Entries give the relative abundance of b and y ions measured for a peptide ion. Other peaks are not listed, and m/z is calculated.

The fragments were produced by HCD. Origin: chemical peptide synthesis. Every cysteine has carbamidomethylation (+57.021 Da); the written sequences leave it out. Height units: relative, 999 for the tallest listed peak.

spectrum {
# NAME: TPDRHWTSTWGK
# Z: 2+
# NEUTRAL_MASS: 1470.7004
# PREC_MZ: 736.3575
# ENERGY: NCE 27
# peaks
147.11: 303 "y1"
204.13: 999 "y2"
390.21: 518 "y3"
578.29: 369 "y5"
579.79: 909 "y9 2+"
607.29: 300 "b5"
679.34: 534 "y6"
685.83: 484 "y11 2+"
865.42: 299 "y7"
894.42: 502 "b7"
1082.50: 744 "b9"
1268.58: 481 "b10"
}

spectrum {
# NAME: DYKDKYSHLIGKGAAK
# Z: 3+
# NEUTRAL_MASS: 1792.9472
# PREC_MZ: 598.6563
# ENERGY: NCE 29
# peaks
147.11: 999 "y1"
218.15: 173 "y2"
279.10: 95 "b2"
322.71: 50 "y7 2+"
346.21: 231 "y4"
379.25: 99 "y8 2+"
407.19: 100 "b3"
447.78: 181 "y9 2+"
474.30: 44 "y5"
491.30: 116 "y10 2+"
519.24: 471 "b8 2+"
522.22: 181 "b4"
531.32: 645 "y6"
572.83: 172 "y11 2+"
575.78: 692 "b9 2+"
632.32: 201 "b10 2+"
636.87: 328 "y12 2+"
644.41: 861 "y7"
694.39: 844 "y13 2+"
724.88: 85 "b12 2+"
757.49: 359 "y8"
758.44: 605 "y14 2+"
824.43: 271 "b15 2+"
}

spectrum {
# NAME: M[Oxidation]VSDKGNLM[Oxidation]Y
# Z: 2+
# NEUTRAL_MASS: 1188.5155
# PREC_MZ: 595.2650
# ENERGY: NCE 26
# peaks
182.08: 231 "y1"
247.11: 494 "b2"
329.12: 496 "y2"
334.14: 106 "b3"
374.67: 36 "b7 2+"
431.21: 377 "b8 2+"
442.20: 90 "y3"
449.17: 45 "b4"
504.73: 713 "b9 2+"
521.75: 9 "y9 2+"
556.24: 11 "y4"
577.27: 44 "b5"
613.27: 25 "y5"
634.29: 26 "b6"
741.36: 52 "y6"
748.33: 222 "b7"
856.39: 126 "y7"
861.41: 584 "b8"
943.42: 999 "y8"
1008.45: 114 "b9"
1042.49: 81 "y9"
}

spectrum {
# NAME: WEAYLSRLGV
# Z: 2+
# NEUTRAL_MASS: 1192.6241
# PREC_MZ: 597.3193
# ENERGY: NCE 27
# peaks
118.09: 8 "y1"
175.11: 17 "y2"
288.19: 14 "y3"
316.13: 325 "b2"
387.17: 159 "b3"
404.24: 12 "y7 2+"
444.29: 33 "y4"
453.73: 13 "b7 2+"
531.32: 185 "y5"
550.23: 24 "b4"
644.41: 258 "y6"
807.47: 361 "y7"
878.51: 999 "y8"
906.45: 23 "b7"
1007.55: 221 "y9"
1019.53: 12 "b8"
}

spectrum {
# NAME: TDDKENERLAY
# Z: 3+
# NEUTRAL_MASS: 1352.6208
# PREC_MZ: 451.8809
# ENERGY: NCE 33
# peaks
182.08: 854 "y1"
217.08: 279 "b2"
253.12: 190 "y2"
332.11: 72 "b3"
366.20: 10 "y3"
460.20: 45 "b4"
494.72: 310 "b8 2+"
511.77: 496 "y8 2+"
522.30: 195 "y4"
551.26: 117 "b9 2+"
569.28: 697 "y9 2+"
586.78: 90 "b10 2+"
589.25: 33 "b5"
626.79: 992 "y10 2+"
651.35: 257 "y5"
703.29: 20 "b6"
765.39: 701 "y6"
894.43: 999 "y7"
1022.53: 68 "y8"
}

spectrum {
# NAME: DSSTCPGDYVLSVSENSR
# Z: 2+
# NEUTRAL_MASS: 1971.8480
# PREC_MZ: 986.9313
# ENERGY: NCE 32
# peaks
175.12: 92 "y1"
203.07: 69 "b2"
262.15: 40 "y2"
376.19: 72 "y3"
391.15: 30 "b4"
505.24: 44 "y4"
551.18: 26 "b5"
592.27: 299 "y5"
691.34: 122 "y6"
711.85: 128 "y13 2+"
778.37: 394 "y7"
791.86: 34 "y14 2+"
842.39: 90 "y15 2+"
891.45: 371 "y8"
983.34: 20 "b9"
990.52: 200 "y9"
1153.58: 216 "y10"
1195.49: 20 "b11"
1268.61: 55 "y11"
1325.63: 79 "y12"
1422.69: 999 "y13"
1582.72: 85 "y14"
}

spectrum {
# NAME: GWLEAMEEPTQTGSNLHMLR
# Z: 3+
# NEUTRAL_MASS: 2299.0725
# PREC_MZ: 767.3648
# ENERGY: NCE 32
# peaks
175.12: 113 "y1"
244.11: 999 "b2"
288.20: 86 "y2"
357.19: 155 "b3"
419.24: 150 "y3"
464.25: 12 "y8 2+"
486.23: 45 "b4"
514.77: 28 "y9 2+"
556.30: 168 "y4"
578.80: 41 "y10 2+"
629.32: 65 "y11 2+"
677.85: 588 "y12 2+"
688.31: 20 "b6"
742.37: 48 "y13 2+"
783.43: 58 "y6"
806.89: 39 "y14 2+"
817.35: 14 "b7"
870.46: 66 "y7"
872.41: 58 "y15 2+"
907.93: 77 "y16 2+"
927.48: 321 "y8"
946.40: 10 "b8"
972.45: 26 "y17 2+"
1028.53: 351 "y9"
1028.99: 15 "y18 2+"
1156.59: 114 "y10"
1257.64: 91 "y11"
1354.69: 400 "y12"
1483.73: 60 "y13"
1612.77: 32 "y14"
}